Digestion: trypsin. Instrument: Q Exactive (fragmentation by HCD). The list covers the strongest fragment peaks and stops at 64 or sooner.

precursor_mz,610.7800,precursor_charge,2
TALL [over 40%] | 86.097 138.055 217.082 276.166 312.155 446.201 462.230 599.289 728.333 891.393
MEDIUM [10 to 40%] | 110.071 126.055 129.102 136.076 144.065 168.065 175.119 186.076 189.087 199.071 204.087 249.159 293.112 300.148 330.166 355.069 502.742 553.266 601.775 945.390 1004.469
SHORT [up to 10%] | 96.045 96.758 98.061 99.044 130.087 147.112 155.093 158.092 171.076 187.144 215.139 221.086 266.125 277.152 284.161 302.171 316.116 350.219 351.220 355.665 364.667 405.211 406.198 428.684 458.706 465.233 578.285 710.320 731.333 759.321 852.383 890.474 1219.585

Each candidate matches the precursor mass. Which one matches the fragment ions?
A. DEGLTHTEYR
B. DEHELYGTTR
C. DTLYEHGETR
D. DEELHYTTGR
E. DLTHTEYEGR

C
Looking at matched b and y ions, we get 2 for A, 4 for B, 16 for C, 2 for D and 5 for E.

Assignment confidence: 99%
Matched peaks: 86.097 -> immonium L/I, 312.155 -> b3-H2O, 728.333 -> y6, 891.393 -> y7, 599.289 -> y5, 462.230 -> y4, 276.166 -> y2, 446.201 -> y7^2, 217.082 -> b2, 110.071 -> immonium H, 136.076 -> immonium Y, 502.742 -> y8^2, 330.166 -> b3, 300.148 -> y5^2, 189.087 -> a2, 1004.469 -> y8, 175.119 -> y1, 199.071 -> b2-H2O, 553.266 -> y9^2, 293.112 -> YE internal, 945.390 -> b8, 249.159 -> LY-CO internal, 601.775 -> p-H2O^2, 355.665 -> y6-H2O^2, 187.144 -> TL-CO internal, 215.139 -> TL internal, 364.667 -> y6^2, 277.152 -> LY internal, 710.320 -> y6-H2O, 405.211 -> y3, 302.171 -> a3, 406.198 -> LYE internal, 158.092 -> y1-NH3